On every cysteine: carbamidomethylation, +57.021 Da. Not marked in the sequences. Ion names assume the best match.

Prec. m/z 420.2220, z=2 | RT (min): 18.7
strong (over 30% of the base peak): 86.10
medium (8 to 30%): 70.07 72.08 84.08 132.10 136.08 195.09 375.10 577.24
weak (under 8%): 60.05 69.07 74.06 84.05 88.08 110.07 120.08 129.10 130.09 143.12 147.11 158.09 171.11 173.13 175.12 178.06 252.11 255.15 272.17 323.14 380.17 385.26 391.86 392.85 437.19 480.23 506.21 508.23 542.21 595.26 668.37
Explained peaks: y1 132.10 | b2 195.09 | b3 252.11 | b4 323.14 | b5 380.17 | b6 437.19 | b7 508.23 | b8 595.26 | b8-H2O 577.24 | a7 480.23 | imm. S 60.05 | imm. L/I 86.10 | imm. H 110.07
Matches:
1. GHGAGGASIL (99%)
Formula: C35H58N12O12
Calculated mass: 838.4297 Da
Matched intensity: 55%
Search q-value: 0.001
Neutral mass: 838.429 Da
Specificity: one end was not made by the enzyme
Order not fixed by the main ion series: G1-H2

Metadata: The peptides result from digestion with trypsin. Setup: Q Exactive HF, HCD.